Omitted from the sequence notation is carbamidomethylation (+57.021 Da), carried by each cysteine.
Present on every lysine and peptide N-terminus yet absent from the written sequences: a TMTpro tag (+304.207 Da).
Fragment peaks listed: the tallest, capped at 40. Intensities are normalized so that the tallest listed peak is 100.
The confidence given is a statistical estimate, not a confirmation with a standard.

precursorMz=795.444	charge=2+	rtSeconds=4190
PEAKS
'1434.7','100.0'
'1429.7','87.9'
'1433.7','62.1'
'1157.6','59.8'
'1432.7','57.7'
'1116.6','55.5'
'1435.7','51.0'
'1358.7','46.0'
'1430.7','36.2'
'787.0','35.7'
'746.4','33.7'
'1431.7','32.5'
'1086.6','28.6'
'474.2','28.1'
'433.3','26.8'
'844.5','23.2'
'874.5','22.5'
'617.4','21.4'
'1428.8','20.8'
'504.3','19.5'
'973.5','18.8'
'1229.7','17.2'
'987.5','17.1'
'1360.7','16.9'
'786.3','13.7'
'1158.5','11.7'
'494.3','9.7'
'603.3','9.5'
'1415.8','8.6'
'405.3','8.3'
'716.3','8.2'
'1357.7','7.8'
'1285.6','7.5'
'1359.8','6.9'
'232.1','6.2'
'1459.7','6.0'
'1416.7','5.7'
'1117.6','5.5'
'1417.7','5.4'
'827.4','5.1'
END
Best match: QALEQLELEGR
Probability correct: 99%
Chemical formula: C62[13C]7H117N17[15N]2O23; Monoisotopic mass: 1588.8745 Da; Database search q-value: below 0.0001; Precursor neutral mass: 1588.873 Da
Fragment matches:
1157.6  y10
1116.6  b7
1358.7  b9
746.4  b4
1086.6  y9
474.2  y4
433.3  b1
844.5  y7
874.5  b5
617.4  b3
504.3  b2
973.5  y8
1229.7  b8
987.5  b6
786.3  precursor-H2O(2+)
1158.5  y10 iso1
603.3  y5
1415.8  b10
405.3  a1
716.3  y6
1359.8  b9 iso1
232.1  y2
1416.7  b10 iso1
1117.6  b7 iso1
827.4  y7-NH3

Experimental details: Origin (species): Streptomyces formicae. The sample: material: whole-cell biomass; medium: SFM agar; time: 5 days growth. Digestion enzyme: trypsin. Mass spectrometer Orbitrap Eclipse, fragmentation CID. Fragment m/z values are accurate only to about 0.5.